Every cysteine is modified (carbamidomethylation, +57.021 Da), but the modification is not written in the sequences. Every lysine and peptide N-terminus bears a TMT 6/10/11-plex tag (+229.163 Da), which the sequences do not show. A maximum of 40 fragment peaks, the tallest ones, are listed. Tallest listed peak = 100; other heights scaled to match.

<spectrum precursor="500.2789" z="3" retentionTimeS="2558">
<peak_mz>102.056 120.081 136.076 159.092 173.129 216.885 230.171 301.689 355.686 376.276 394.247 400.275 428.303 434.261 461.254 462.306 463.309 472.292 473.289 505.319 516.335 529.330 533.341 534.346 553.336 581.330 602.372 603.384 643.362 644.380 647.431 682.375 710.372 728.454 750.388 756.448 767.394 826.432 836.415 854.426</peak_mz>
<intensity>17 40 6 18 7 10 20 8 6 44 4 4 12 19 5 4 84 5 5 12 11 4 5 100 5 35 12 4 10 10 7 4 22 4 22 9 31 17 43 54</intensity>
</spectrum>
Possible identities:
1. LEYDFPEK (firm)
Molecular formula: C65[13C]8H109N11[15N]2O20 | Error: +1.9 ppm | Explained intensity: 24% | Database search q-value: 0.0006 | Protein match: 3-phosphoinositide-dependent protein kinase 1 (Pdpk1, O55173) | Position in protein: 300-307 | Protein's organism: Rattus norvegicus | Observed mass: 1497.815 Da | Order taken from the database: L1-D4
Peak assignments: 376.28: y1, 505.32: y2, 602.37: y3, 301.69: y3 2+, 750.39: b4, 102.06: Imm-E, 120.08: Imm-F, 136.08: Imm-Y, 230.17: cleaved tag
Apparently also in the isolation window: GFFEGSIASK [z=3] - 434.26: b2, 463.31: y2, 534.35: y3, 581.33: b3, 647.43: y4, 710.37: b4, 767.39: b5, 854.43: b6

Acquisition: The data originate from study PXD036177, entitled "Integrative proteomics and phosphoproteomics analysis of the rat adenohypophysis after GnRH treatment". Sample: Rattus norvegicus. Conditions of this sample: material: adenohypophysis; multiplexed conditions: negative control and GnRH (gonadorelin) treated. Proteins were subjected to digestion with trypsin. MS instrument: Q Exactive HF | fragmentation: HCD.